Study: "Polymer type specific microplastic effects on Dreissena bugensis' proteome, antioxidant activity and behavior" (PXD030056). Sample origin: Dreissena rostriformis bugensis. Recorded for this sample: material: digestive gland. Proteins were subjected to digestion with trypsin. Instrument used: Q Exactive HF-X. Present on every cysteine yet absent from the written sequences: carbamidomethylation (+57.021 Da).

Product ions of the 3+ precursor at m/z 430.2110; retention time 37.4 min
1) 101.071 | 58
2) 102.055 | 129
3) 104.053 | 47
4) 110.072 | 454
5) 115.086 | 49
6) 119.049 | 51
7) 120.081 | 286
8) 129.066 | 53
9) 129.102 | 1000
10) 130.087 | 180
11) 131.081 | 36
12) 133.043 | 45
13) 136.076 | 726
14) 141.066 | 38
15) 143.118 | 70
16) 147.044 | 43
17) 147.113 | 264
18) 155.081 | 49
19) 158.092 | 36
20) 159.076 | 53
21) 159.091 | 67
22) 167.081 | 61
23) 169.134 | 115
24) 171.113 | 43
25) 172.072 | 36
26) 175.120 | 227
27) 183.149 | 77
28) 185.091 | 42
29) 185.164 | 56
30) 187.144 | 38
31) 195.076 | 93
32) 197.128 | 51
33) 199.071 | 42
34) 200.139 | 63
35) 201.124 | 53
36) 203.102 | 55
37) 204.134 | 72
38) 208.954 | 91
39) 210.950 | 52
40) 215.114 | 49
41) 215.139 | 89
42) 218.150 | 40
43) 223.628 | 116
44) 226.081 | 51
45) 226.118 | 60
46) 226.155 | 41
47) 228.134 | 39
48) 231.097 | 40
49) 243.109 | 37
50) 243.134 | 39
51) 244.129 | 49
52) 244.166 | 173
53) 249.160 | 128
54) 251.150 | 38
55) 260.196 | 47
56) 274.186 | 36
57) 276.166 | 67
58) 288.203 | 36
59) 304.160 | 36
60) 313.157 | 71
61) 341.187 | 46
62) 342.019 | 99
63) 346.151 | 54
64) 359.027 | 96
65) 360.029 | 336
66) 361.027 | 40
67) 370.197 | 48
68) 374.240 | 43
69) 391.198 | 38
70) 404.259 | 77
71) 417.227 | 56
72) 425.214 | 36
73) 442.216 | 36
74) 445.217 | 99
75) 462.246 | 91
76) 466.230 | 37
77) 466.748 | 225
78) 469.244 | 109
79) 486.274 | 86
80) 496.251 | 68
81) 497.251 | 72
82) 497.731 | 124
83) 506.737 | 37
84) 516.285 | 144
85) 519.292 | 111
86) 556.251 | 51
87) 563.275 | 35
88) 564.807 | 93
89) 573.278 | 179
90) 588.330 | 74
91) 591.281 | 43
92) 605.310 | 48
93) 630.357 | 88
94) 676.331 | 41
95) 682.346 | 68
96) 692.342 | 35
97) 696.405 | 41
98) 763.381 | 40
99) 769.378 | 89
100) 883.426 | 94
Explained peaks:
102.055 imm E
136.076 imm Y
158.092 y1-NH3
175.120 y1
249.160 a2
276.166 y2
404.259 y3
442.216 y7++
497.731 y8-H2O++
506.737 y8++
519.292 y4
563.275 y9++
682.346 y5
769.378 y6
883.426 y7
Leading candidate: YLENSYDKTR
Reliability: 99%
Also possible: none found
Elemental formula: C56H85N15O20
Calculated mass: 1287.6095 Da
Explained intensity: 21%
Backbone bonds with an ion: 9 of 9
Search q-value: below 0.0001
Source protein: ODAD1 central coiled coil region domain-containing protein (DPMN_147590, A0A9D4J0R9)
Position in protein: 157-166
Residues the ladder does not order: none